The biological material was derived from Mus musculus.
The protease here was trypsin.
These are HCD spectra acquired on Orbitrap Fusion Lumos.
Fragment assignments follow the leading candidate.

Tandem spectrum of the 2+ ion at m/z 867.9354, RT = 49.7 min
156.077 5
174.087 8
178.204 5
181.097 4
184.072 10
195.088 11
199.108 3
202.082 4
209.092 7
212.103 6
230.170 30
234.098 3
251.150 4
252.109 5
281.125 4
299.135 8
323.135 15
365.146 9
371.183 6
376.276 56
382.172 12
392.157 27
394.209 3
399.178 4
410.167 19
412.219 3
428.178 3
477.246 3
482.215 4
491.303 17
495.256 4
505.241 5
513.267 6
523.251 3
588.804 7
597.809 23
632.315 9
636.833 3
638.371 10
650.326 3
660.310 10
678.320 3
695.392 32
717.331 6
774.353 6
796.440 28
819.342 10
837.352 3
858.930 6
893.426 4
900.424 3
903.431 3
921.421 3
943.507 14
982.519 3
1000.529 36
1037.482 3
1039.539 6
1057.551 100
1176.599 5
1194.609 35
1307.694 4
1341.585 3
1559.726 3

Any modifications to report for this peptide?
Yes, the peptide carries a TMT 6/10/11-plex tag on K14.

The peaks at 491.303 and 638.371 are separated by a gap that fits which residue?
Difference 147.068, in line with phenylalanine (F) (residue mass 147.068).

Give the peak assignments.
174.087 int. NS-CO
184.072 int. NS-H2O
195.088 int. HG
199.108 a2+
202.082 int. NS
209.092 b2-H2O+
212.103 int. PN
230.170 intact tag
251.150 int. LH
252.109 int. HGG
281.125 int. PNS-H2O
299.135 int. PNS
323.135 b3-H2O+
376.276 y1+
399.178 int. HGGF
410.167 b4-H2O+
412.219 int. PNSL
428.178 b4+
491.303 y2+
523.251 b5-H2O+
588.804 y9-H2O++
597.809 y9++
638.371 y3+
650.326 a6+
660.310 b6-H2O+
678.320 b6+
695.392 y4+
717.331 b7-H2O+
774.353 b8-H2O+
796.440 y5+
858.930 parent-H2O++
921.421 b9-H2O+
943.507 y6+
982.519 y7-H2O+
1000.529 y7+
1039.539 y8-H2O+
1057.551 y8+
1176.599 y9-H2O+
1194.609 y9+
1307.694 y10+
1341.585 b13-H2O+

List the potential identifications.
EPNSLHGGFTGFDK[+229.1629]
Probability correct: 0.99

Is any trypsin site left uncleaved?
None.

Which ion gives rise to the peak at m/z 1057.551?
Peak m/z 1057.551 -> y8+: the last 8 residues (GGFTGFDK), charge 1+.

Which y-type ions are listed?
y1, y2, y3, y4, y5, y6, y7, y8, y9 and y10.